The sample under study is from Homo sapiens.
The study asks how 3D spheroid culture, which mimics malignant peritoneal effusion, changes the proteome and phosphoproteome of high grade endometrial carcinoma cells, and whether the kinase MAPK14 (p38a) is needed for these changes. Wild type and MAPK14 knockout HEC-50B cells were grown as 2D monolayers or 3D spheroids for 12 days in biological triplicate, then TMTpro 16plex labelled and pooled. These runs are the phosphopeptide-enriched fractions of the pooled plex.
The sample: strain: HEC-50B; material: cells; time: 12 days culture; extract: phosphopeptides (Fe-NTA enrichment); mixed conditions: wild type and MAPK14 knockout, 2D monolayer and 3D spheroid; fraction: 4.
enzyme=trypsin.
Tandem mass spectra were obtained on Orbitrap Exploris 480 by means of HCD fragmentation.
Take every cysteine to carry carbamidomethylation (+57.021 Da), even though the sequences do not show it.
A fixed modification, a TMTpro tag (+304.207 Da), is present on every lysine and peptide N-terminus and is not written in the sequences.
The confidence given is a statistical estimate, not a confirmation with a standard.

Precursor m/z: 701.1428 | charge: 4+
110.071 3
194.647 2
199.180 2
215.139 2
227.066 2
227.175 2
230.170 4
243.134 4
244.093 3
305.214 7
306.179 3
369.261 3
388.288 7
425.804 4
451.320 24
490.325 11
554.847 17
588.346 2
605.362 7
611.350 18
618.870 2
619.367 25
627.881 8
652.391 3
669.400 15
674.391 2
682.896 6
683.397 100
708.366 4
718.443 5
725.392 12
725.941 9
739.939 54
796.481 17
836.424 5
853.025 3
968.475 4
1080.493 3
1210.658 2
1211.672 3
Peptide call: KLEEEQIILEDQNCK (confidence 0.99)
Chemical formula: C103[13C]21H208N24[15N]6O39S | Share of listed intensity explained: 80% | Bond coverage: 13 of 14 | Protein match: Myosin-9 (MYH9, P35579) | Protein's organism: Homo sapiens | Observed mass: 2800.542 Da | Order not shown by the fragments: D11-Q12
Fragment assignments:
451.320,y1 +K
611.350,y2 +C
306.179,y2 2+
725.392,y3 +N
968.475,y5 +DQ
369.261,b1 2+ +K
425.804,b2 2+ +L
490.325,b3 2+ +E
554.847,b4 2+ +E
619.367,b5 2+ +E
683.397,b6 2+ +Q
739.939,b7 2+ +I
796.481,b8 2+ +I
853.025,b9 2+ +L
708.366,y3-NH3
836.424,y4-NH3
1080.493,y6-NH3
674.391,b6-H2O 2+
199.180,internal II-CO
215.139,internal LE-CO
227.175,internal II
243.134,internal LE
244.093,internal DQ
305.214,tag ion